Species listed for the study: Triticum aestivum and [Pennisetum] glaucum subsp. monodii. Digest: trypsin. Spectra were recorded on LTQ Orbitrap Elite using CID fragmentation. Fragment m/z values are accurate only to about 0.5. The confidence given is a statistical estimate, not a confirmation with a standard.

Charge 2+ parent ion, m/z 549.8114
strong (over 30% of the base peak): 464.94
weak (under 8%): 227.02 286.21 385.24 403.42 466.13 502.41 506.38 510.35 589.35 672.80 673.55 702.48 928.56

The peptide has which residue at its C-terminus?
It is arginine (R).

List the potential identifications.
GIPELSVIDR (confidence 99%)

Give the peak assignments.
{"y3-18": 385.24, "y8^2": 464.94, "y4": 502.41, "b5": 510.35, "y5": 589.35, "y6": 702.48, "y8": 928.56}